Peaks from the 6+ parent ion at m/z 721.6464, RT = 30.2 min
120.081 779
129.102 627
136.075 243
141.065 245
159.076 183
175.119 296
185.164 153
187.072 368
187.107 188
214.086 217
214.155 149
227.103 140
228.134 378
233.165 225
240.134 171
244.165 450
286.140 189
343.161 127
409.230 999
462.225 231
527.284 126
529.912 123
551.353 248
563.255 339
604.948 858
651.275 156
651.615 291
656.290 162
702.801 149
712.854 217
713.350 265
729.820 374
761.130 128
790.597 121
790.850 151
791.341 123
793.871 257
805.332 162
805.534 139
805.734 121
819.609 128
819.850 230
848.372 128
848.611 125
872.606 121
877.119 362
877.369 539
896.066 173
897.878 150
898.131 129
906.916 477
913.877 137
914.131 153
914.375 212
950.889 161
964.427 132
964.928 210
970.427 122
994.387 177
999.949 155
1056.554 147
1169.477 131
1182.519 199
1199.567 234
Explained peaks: [(120.081, "imm F"), (136.075, "imm Y"), (159.076, "a2"), (175.119, "y1"), (187.072, "b2"), (227.103, "internal PE"), (228.134, "internal VQ"), (286.140, "b3"), (343.161, "internal DVQ"), (409.230, "y3"), (462.225, "y7++"), (527.284, "b5"), (563.255, "y9++"), (604.948, "y15+++"), (656.290, "y11++"), (729.820, "y12++"), (793.871, "y13++"), (906.916, "y15++"), (964.427, "y16++"), (964.928, "y16++ 13C"), (970.427, "y25+++"), (999.949, "y17++")]
Leading candidate: ADVQLFM[Oxidation]DDDSYSHHSGLEYADPEKFADSDQDRDPHR
P(correct): 90%
Runners-up: none
Calculated monoisotopic mass: 4323.8312 Da
Mass error: +0.8 ppm
Matched intensity: 46%
From protein: Caveolin-2 (CAV2, P51636)
Organism: Homo sapiens
Precursor neutral mass: 4323.835 Da
Stretches of unproven order: A1-D2, Q4-L5, F6-Y12, S13-Y20, P23-E24, A27-D28, S29-D30, Q31-D34, P35-H36

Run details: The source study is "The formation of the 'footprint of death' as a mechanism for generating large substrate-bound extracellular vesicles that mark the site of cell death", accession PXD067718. The material is from Homo sapiens. A431 cells treated with ABT-737 plus S63845; FOOD enriched in situ by PBS washes and trypsin/EDTA, lysed; SDS-PAGE, 10 bands per lane, in-gel trypsin digestion; nano-LC C18, Orbitrap Eclipse, positive DDA, HCD. Sample conditions: strain: A431; treatment: BH3-mimetic cocktail (ABT-737 plus S63845); dose: 2.5 µM ABT-737, 0.5 µM S63845. Proteins were cut into peptides with trypsin. Fragmentation was carried out by HCD, with Orbitrap Eclipse as the instrument.